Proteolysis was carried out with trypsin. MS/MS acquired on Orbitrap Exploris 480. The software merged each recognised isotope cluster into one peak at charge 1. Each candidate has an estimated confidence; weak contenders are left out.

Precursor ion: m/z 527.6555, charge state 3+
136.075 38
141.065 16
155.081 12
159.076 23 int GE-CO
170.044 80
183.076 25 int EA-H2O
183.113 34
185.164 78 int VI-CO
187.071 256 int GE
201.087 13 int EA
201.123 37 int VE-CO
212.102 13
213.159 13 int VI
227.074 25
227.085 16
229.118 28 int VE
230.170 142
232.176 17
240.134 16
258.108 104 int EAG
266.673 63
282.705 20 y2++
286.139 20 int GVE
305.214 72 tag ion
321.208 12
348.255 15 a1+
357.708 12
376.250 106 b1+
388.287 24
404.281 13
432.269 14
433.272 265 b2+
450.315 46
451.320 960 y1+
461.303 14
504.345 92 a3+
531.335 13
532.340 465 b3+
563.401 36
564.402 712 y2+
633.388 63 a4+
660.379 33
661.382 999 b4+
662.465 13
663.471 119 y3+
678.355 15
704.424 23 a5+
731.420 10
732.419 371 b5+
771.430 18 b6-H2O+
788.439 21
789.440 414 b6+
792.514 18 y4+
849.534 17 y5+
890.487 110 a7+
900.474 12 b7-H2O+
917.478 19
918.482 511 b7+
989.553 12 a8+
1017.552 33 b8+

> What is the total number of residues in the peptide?
Residue count: 10.

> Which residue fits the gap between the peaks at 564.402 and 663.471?
The gap comes to 99.069. The residue that fits is valine (V), residue mass 99.068.

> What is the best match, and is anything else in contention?
[TMTpro]-AGVEAGEVIK[TMTpro], firm, 99%